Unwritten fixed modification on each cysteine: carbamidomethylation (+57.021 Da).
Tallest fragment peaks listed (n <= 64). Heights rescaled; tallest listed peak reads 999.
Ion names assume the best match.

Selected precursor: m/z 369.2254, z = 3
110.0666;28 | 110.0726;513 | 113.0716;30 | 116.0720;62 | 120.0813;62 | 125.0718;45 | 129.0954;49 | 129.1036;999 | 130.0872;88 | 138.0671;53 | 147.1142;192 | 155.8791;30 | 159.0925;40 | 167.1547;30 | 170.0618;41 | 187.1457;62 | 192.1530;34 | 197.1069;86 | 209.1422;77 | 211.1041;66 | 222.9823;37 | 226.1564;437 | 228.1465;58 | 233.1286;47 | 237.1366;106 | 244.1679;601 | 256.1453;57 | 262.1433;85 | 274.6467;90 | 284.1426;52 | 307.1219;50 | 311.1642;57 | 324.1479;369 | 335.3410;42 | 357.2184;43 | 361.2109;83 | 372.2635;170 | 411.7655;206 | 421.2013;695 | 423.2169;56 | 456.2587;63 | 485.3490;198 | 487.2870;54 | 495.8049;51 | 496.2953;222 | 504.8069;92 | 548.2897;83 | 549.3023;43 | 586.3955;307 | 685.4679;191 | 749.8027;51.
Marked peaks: 110.07 -> Imm-H, 129.10 -> y1-H2O, 130.09 -> y1-NH3, 147.11 -> y1, 159.09 -> Imm-W, 209.14 -> internal-HV-CO, 211.10 -> b3²⁺, 226.16 -> y2-H2O, 237.14 -> internal-HV, 244.17 -> y2, 256.15 -> a2, 284.14 -> b2, 311.16 -> b5²⁺, 324.15 -> internal-WH, 372.26 -> y3, 411.77 -> y7²⁺, 421.20 -> b3, 423.22 -> internal-WHV, 485.35 -> y4, 495.80 -> y8-H2O²⁺, 496.30 -> y8-NH3²⁺, 504.81 -> y8²⁺, 586.40 -> y5, 685.47 -> y6
ID: PWHVTIKPK (99%)
Modified residues: none
Precursor error: +9.0 ppm
Protein match: Complement C2 (C2, P06681)
Position in protein: 479-487
Organism: Homo sapiens
Precursor neutral mass: 1104.654 Da
Residues the ladder does not order: none

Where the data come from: Species sampled: Homo sapiens. Fragmentation used: HCD.